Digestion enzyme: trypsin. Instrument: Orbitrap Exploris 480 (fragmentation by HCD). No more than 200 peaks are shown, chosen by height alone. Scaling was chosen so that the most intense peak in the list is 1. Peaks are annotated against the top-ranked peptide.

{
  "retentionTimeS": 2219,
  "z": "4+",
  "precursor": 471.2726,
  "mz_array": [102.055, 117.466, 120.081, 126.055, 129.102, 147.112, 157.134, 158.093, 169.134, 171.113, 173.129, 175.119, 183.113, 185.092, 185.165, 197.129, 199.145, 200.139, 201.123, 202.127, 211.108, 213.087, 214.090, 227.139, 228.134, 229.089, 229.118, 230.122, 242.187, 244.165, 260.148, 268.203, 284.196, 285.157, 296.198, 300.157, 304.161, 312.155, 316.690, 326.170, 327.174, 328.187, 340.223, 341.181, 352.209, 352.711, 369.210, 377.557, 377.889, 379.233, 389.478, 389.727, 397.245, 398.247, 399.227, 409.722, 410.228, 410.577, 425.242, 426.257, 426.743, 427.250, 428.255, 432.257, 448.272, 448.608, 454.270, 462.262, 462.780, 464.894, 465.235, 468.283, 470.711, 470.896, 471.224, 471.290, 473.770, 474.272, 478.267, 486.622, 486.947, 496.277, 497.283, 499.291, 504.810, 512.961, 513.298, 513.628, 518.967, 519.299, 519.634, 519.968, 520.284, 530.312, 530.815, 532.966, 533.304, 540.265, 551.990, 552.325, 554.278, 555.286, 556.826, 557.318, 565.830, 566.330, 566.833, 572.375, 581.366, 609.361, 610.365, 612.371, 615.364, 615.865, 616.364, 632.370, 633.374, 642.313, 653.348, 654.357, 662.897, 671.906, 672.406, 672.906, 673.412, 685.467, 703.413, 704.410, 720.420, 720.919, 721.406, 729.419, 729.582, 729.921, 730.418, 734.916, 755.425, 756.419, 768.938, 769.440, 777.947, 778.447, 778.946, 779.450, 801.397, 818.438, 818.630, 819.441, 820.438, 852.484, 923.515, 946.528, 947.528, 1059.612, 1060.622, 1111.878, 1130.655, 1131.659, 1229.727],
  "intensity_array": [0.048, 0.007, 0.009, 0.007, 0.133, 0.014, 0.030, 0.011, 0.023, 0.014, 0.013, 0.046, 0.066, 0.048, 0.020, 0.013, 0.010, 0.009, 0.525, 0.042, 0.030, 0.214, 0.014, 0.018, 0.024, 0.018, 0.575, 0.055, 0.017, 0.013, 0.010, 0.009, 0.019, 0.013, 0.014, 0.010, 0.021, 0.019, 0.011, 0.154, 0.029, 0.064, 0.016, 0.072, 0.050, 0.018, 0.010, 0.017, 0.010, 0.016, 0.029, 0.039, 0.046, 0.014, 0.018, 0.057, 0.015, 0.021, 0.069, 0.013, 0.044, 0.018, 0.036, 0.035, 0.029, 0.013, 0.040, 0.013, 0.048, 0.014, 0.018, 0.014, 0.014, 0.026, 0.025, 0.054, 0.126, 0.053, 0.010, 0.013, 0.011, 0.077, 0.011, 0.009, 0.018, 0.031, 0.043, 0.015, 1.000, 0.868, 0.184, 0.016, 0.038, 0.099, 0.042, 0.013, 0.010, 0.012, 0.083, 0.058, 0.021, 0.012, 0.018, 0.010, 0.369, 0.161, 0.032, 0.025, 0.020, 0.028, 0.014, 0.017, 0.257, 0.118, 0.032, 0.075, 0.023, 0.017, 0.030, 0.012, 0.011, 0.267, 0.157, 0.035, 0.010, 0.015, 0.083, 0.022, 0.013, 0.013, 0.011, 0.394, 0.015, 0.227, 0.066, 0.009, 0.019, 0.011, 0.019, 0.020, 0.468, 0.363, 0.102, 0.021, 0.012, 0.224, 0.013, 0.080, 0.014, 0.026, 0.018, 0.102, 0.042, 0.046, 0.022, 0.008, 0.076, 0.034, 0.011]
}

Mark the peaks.
102.055: immonium E, 158.093: y1-NH3, 169.134: int(VP-CO), 171.113: int(VA), 175.119: y1, 185.092: int(PD-CO), 197.129: int(VP), 201.123: a2, 202.127: a2 isotope, 211.108: b2-H2O, 213.087: int(PD), 214.090: int(PD) isotope, 229.118: b2, 230.122: b2 isotope, 242.187: int(LK), 260.148: y4²⁺, 284.196: int(LVA), 300.157: int(DAL), 304.161: y2, 312.155: int(VPD), 316.690: y5²⁺, 326.170: int(EVP), 327.174: int(EVP) isotope, 328.187: b3, 352.209: y6²⁺, 352.711: y6²⁺ isotope, 377.557: y10³⁺, 377.889: y10³⁺ isotope, 389.478: y14⁴⁺, 389.727: y14⁴⁺ isotope, 397.245: a4, 398.247: a4 isotope, 399.227: int(DLVA), 409.722: y7²⁺, 410.228: y7²⁺ isotope, 410.577: y11³⁺, 425.242: b4, 432.257: y3, 448.272: y12³⁺, 448.608: y12³⁺ isotope, 473.770: y8²⁺, 474.272: y8²⁺ isotope, 486.622: y13³⁺, 496.277: int(PDLVA), 497.283: int(PDLVA) isotope, 518.967: y14³⁺, 519.299: y14³⁺ isotope, 519.634: y14³⁺ 2nd isotope, 519.968: y14³⁺ 3rd isotope, 530.312: y9²⁺, 530.815: y9²⁺ isotope, 540.265: b5, 551.990: y15³⁺, 552.325: y15³⁺ isotope, 556.826: y10-H2O²⁺, 557.318: y10-NH3²⁺, 565.830: y10²⁺, 566.330: y10²⁺ isotope, 566.833: y10²⁺ 2nd isotope, 609.361: int(PDLVAL), 610.365: int(PDLVAL) isotope, 615.364: y11²⁺, 615.865: y11²⁺ isotope, 616.364: y11²⁺ 2nd isotope, 632.370: y5, 633.374: y5 isotope, 653.348: b6, 654.357: b6 isotope, 662.897: y12-H2O²⁺, 671.906: y12²⁺, 672.406: y12²⁺ isotope, 672.906: y12²⁺ 2nd isotope, 673.412: y12²⁺ 3rd isotope, 703.413: y6, 704.410: y6 isotope, 720.420: y13-H2O²⁺, 720.919: y13-H2O²⁺ isotope, 729.419: y13²⁺, 729.921: y13²⁺ isotope, 730.418: y13²⁺ 2nd isotope, 768.938: y14-H2O²⁺, 769.440: y14-NH3²⁺, 777.947: y14²⁺, 778.447: y14²⁺ isotope, 778.946: y14²⁺ 2nd isotope, 779.450: y14²⁺ 3rd isotope, 818.438: y7, 819.441: y7 isotope, 820.438: y7 2nd isotope, 946.528: y8, 947.528: y8 isotope, 1059.612: y9, 1060.622: y9 isotope, 1130.655: y10, 1131.659: y10 isotope, 1229.727: y11

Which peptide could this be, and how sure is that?
VEVPDLVALKDALSKER (confidence 0.99)